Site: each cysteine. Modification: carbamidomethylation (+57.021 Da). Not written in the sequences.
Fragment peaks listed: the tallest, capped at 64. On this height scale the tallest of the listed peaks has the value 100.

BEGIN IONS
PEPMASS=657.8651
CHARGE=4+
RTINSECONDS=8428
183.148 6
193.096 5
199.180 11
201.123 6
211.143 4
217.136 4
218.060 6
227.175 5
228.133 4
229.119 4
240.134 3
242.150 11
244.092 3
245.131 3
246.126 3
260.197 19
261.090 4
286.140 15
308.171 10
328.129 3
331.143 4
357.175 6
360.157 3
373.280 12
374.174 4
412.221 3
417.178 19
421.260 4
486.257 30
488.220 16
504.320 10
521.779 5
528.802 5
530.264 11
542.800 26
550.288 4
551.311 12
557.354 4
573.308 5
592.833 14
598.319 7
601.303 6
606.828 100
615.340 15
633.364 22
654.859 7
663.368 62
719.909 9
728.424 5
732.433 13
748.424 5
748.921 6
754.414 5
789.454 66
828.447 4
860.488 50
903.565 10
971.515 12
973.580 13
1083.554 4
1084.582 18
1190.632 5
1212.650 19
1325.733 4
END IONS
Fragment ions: {"199.180": "LL-CO internal", "201.123": "VE-CO internal", "217.136": "MI-CO internal", "218.060": "GC internal", "227.175": "LL internal", "228.133": "LN internal", "229.119": "VE internal", "242.150": "LQ internal", "244.092": "NE internal", "245.131": "MI internal", "260.197": "y2", "261.090": "EM internal", "286.140": "GVE internal", "308.171": "b3", "331.143": "LGC internal", "357.175": "LNE internal", "360.157": "VEM internal", "373.280": "y3", "374.174": "EMI internal", "417.178": "GVEM internal", "421.260": "b4", "486.257": "b9(2+)", "504.320": "y4", "542.800": "b10(2+)", "598.319": "b11-NH3(2+)", "606.828": "b11(2+)", "615.340": "b6", "633.364": "y5", "654.859": "b12-NH3(2+)", "663.368": "b12(2+)", "719.909": "b13(2+)", "728.424": "b7", "732.433": "y6", "748.424": "b14(2+)", "748.921": "b14(2+) M+1", "789.454": "y7", "828.447": "b15(2+)", "860.488": "y8", "971.515": "b9", "973.580": "y9", "1084.582": "b10", "1190.632": "y11", "1212.650": "b11", "1325.733": "b12"}
Sequence: IGHLGHLNELQLLGCLAGVEMILK
Certainty: 99%
Modified residues: only the fixed ones
Theoretical neutral mass: 2627.4291 Da
Mass error: +0.8 ppm
Cleavages seen: 18 of 23

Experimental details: organism=Glycine max. Soybean seeds were inoculated with the rhizobacteria Rhizobium sp. SL42, Hydrogenophaga sp. SL48, or both, with or without Bradyrhizobium japonicum, and grown under optimal or 150 mM NaCl conditions. Leaf proteomes were compared between inoculated and control plants to study growth promotion and salt stress responses. Conditions of this sample: material: leaf; setting: growth chamber, vermiculite; time: 28 days after planting. Peptides were produced with trypsin as the protease. Spectra were acquired on Q Exactive HF.